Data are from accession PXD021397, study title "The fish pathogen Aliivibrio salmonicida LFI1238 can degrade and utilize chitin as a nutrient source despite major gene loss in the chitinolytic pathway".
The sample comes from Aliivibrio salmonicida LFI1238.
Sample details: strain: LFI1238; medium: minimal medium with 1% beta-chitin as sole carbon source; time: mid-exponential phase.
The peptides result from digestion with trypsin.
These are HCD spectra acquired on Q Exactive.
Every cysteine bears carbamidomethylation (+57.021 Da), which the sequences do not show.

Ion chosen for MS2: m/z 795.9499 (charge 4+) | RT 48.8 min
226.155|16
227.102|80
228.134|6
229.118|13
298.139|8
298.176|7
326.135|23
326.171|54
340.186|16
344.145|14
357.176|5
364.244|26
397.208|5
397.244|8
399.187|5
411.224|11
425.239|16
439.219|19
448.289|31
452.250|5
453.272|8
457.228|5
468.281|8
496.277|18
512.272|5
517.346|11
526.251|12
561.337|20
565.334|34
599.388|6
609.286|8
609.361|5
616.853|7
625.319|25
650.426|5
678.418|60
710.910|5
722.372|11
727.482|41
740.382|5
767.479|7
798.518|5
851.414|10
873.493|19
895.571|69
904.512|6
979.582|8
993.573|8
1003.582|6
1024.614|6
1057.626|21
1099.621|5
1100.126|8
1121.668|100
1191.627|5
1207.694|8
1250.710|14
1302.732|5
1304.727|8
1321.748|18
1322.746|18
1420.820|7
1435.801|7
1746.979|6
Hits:
1) EVDLSTIPKPEIIPEVVAEPEPAPITIRK 99%
Modifications: none
Elemental formula: C145H242N34O45
Calculated mass: 3179.7693 Da
Precursor mass error: +0.4 ppm
Source protein: Membrane protein (VSAL_I0101, B6EP60)
Residues: 150-178
Species: Aliivibrio salmonicida
Order not fixed by the main ion series: E1-V2, S5-K9, P10-I13, P14-V16, P24-I25, T26-K29
Explained peaks: 226.155 internal PK, 227.102 internal PE, 229.118 b2, 298.139 internal AEP, 326.135 b3-H2O, 326.171 internal PEV, 340.186 internal PEI, 344.145 b3, 364.244 y6++, 397.208 internal VAEP, 425.239 internal PEVV, 439.219 b4-H2O, 448.289 y8++, 452.250 internal PKPE, 453.272 internal PEII, 457.228 b4, 468.281 internal KPEI, 496.277 internal PEVVA, 517.346 y4, 526.251 b5-H2O, 561.337 y10++, 565.334 internal PKPEI, 616.853 y11-H2O++, 625.319 internal PEVVAE, 678.418 internal PKPEII, 710.910 y13++, 727.482 y6, 740.382 b7-H2O, 798.518 y7, 873.493 y16++, 895.571 y8, 1024.614 y9, 1099.621 y20++, 1100.126 y20++ 13C, 1121.668 y10, 1191.627 b11-H2O, 1250.710 y11, 1321.748 y12, 1322.746 y12 13C, 1420.820 y13, 1435.801 b13